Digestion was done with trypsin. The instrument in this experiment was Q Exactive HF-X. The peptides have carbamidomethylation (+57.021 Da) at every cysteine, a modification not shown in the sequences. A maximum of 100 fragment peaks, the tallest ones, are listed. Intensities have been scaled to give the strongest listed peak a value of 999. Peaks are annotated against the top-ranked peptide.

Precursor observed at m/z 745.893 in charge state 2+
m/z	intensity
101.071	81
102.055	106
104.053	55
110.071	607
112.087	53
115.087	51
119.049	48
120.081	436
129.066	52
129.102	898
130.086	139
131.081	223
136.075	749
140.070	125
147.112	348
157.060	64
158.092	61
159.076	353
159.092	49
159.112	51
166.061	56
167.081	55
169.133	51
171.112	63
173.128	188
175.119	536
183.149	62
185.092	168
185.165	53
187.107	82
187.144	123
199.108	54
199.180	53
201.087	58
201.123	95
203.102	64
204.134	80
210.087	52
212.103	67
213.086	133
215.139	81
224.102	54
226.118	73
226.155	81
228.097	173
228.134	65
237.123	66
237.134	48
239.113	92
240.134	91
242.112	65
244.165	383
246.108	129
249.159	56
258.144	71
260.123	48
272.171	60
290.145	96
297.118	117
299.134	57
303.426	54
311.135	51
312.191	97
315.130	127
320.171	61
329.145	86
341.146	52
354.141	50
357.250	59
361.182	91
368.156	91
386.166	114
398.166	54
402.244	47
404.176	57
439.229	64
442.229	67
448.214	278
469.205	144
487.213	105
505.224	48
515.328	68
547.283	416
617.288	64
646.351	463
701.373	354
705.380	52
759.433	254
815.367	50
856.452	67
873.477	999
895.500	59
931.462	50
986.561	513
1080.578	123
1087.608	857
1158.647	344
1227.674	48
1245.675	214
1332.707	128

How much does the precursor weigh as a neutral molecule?
It is 1489.771 Da, since (m/z − 1.00728) × 2 gives that value.

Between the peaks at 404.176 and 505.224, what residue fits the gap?
Gap 101.048: threonine (T), residue mass 101.048.

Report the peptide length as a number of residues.
The peptide has 15 residues.

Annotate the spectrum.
{"y1 +R": 175.119, "y2 +D": 290.145, "y3 +A": 361.182, "y4 +S": 448.214, "y5 +V": 547.283, "y6 +V": 646.351, "y7 +L": 759.433, "y8 +N": 873.477, "y9 +I": 986.561, "y10 +T": 1087.608, "y11 +A": 1158.647, "y12 +S": 1245.675, "y13 +S": 1332.707, "b2 +SA": 159.076, "b3 +S": 246.108, "b5 +SA": 404.176, "b6 +T": 505.224, "y1-NH3": 158.092, "y8-NH3": 856.452, "y12-H2O": 1227.674, "b3-H2O": 228.097, "b4-H2O": 315.130, "b5-H2O": 386.166, "b6-H2O": 487.213, "a2": 131.081, "int. VS-CO": 159.112, "int. VS": 187.107, "int. TI-CO": 187.144, "int. TI": 215.139, "int. IN": 228.134, "int. VSA-H2O": 240.134, "int. SAT-H2O": 242.112, "int. VSA": 258.144, "int. SAT": 260.123, "imm(R-NH3)": 112.087}

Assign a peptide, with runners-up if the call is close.
SASSATINLVVSADR
Assignment confidence: 99%